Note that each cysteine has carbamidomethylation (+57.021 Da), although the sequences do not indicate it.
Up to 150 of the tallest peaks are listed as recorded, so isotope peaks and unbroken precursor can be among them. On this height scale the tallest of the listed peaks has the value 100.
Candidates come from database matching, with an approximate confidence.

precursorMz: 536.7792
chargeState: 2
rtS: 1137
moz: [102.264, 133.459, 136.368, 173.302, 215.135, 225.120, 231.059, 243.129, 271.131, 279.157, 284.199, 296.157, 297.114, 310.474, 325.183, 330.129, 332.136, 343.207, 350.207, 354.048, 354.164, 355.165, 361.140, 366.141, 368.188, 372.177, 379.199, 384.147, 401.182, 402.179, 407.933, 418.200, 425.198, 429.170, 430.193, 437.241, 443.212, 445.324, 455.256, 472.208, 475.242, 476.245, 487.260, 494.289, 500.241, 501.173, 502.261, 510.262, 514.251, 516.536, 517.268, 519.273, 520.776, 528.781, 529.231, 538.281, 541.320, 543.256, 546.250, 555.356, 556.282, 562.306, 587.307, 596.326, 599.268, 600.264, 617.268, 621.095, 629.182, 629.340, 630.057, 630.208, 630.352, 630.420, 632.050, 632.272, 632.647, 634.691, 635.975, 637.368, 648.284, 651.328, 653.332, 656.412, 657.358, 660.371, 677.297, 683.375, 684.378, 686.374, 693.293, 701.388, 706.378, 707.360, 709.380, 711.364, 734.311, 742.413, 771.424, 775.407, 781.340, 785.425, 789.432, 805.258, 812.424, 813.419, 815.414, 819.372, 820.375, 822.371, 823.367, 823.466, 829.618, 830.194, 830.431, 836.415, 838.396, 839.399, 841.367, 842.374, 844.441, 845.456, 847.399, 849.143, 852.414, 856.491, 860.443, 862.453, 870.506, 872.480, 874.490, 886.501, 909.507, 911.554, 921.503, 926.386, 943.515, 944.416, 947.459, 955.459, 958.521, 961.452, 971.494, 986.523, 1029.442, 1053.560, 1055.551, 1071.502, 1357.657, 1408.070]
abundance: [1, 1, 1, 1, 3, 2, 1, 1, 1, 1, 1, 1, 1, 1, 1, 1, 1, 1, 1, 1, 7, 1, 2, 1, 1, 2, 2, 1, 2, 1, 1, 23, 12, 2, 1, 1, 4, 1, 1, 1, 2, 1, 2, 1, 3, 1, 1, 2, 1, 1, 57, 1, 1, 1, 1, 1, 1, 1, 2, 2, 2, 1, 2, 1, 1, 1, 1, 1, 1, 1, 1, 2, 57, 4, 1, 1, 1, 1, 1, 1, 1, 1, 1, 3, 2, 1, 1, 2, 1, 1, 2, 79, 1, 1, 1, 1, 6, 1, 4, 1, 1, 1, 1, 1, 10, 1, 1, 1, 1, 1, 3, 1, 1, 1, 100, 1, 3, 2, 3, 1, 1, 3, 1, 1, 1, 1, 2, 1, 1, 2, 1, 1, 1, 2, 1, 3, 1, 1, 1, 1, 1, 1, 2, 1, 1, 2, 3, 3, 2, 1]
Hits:
#1 EIEAIVNER [0.99]
Modified residues: none
Elemental formula: C45H77N13O17
Error: -11.4 ppm
Bond coverage: 6 of 8
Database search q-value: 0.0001
Neutral mass: 1071.544 Da
Residues whose order the peaks leave open: N7-R9
Assigned peaks: 215.135 [a2]; 225.120 [b2-H2O]; 243.129 [b2]; 354.164 [b3-H2O]; 355.165 [b3-H2O 13C]; 372.177 [b3]; 418.200 [y3]; 425.198 [b4-H2O]; 443.212 [b4]; 500.241 [y4-NH3]; 517.268 [y4]; 630.352 [y5]; 683.375 [y6-H2O]; 684.378 [y6-H2O 13C]; 701.388 [y6]; 812.424 [y7-H2O]; 830.431 [y7]; 943.515 [y8]

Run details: The biological material was derived from Periconia digitata. Experimental condition: strain: Y3 (CNCM I-4278); material: mycelium. Proteins were cut into peptides with trypsin. Spectra were acquired on timsTOF Pro.